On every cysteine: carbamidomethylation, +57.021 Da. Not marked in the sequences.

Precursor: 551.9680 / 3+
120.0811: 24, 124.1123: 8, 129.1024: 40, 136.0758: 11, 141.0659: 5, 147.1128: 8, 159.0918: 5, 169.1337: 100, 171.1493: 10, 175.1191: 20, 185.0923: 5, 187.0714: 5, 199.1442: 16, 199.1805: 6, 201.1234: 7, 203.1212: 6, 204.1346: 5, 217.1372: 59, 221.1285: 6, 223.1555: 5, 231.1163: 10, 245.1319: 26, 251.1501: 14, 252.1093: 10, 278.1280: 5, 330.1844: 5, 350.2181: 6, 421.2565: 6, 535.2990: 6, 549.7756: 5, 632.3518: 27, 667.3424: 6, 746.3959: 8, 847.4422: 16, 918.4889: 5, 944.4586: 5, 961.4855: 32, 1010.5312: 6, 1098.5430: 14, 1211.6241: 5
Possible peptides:
#1 LMVVLHNTNPNFVR: 99%
Chemical formula: C74H120N22O19S; Theoretical neutral mass: 1652.8821 Da; Mass error: +0.1 ppm; Intensity explained: 59%; Backbone bonds with an ion: 10 of 13; Stretches of unproven order: L1-M2, F12-V13
Matched peaks: y1 +R (175.12), y3 +FV (421.26), y4 +N (535.30), y5 +P (632.35), y6 +N (746.40), y7 +T (847.44), y8 +N (961.49), y9 +H (1098.54), y9^2 (549.78), y10 +L (1211.62), b2 +LM (245.13), y8-NH3 (944.46), a2 (217.14), internal-VV-CO (171.15), internal-VV (199.14), internal-MV-CO (203.12), internal-LH-CO (223.16), internal-MV (231.12), internal-LH (251.15), internal-HN (252.11), internal-MVV (330.18), internal-VLH (350.22), immonium F (120.08)

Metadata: Proteins were subjected to digestion with trypsin. MS instrument: Q Exactive.